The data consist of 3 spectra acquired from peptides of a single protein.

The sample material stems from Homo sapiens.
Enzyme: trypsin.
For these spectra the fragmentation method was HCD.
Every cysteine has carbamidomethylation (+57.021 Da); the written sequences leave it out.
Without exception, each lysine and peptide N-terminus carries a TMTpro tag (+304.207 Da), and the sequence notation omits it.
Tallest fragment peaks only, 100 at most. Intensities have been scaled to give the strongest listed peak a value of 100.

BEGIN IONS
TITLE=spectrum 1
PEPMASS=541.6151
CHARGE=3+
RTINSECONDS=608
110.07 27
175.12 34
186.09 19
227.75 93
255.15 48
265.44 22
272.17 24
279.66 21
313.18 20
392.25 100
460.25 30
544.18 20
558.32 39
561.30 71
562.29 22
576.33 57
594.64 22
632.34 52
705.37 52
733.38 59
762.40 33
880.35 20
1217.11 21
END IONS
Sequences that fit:
* SPSEGQTATTSPR - 99%
Peak identities:
mz,ion
175.12,y1
272.17,y2
460.25,y4
561.30,y5
632.34,y6
733.38,y7
392.25,b1
576.33,b3
705.37,b4
762.40,b5
255.15,y2-NH3
558.32,b3-H2O
186.09,internal-GQ

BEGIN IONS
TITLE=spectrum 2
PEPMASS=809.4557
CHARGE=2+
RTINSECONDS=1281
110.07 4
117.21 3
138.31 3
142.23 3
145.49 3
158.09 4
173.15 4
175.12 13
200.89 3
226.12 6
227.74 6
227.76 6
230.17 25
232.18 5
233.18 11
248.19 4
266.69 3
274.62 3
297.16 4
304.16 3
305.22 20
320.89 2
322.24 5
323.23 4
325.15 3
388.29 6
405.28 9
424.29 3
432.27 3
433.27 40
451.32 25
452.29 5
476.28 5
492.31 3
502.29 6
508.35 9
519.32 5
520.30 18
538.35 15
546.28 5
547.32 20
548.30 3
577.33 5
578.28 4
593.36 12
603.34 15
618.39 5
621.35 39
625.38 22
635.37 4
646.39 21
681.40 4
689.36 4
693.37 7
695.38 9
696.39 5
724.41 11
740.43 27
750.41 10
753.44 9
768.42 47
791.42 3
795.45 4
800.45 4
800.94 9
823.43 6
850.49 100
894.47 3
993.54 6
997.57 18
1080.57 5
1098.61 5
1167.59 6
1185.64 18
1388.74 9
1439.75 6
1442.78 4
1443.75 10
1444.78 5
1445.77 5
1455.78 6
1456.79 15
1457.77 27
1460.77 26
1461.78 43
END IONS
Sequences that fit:
* QSTFPQSSK - 99%
Peak identities:
mz,ion
451.32,y1
538.35,y2
625.38,y3
753.44,y4
850.49,y5
997.57,y6
1098.61,y7
1185.64,y8
433.27,b1
520.30,b2
621.35,b3
768.42,b4
993.54,b6
1080.57,b7
1167.59,b8
502.29,b2-H2O
603.34,b3-H2O
750.41,b4-H2O
405.28,a1
492.31,a2
593.36,a3
740.43,a4
800.45,precursor-H2O 2+
800.94,precursor-NH3 2+
226.12,internal-PQ
305.22,intact tag

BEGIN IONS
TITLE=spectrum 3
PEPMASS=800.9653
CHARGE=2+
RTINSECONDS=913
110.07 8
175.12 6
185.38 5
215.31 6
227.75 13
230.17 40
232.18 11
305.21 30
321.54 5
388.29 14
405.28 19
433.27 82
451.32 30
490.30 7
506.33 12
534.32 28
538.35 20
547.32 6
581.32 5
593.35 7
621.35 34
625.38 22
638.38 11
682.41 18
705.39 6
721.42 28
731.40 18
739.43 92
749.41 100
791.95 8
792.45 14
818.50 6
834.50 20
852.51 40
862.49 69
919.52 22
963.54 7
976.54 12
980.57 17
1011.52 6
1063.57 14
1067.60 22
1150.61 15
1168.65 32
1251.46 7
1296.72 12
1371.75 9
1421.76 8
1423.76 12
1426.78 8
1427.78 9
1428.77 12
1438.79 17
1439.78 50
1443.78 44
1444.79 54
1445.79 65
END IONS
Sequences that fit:
* QTSQIGGSSK - 99%
Peak identities:
mz,ion
451.32,y1
538.35,y2
625.38,y3
682.41,y4
739.43,y5
852.51,y6
980.57,y7
1067.60,y8
1168.65,y9
433.27,b1
534.32,b2
621.35,b3
749.41,b4
862.49,b5
919.52,b6
976.54,b7
1063.57,b8
1150.61,b9
721.42,y5-H2O
834.50,y6-H2O
963.54,y7-NH3
731.40,b4-H2O
405.28,a1
506.33,a2
593.35,a3
791.95,precursor-H2O 2+
792.45,precursor-NH3 2+
305.21,intact tag

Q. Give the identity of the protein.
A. Adenomatous polyposis coli protein (APC, P25054).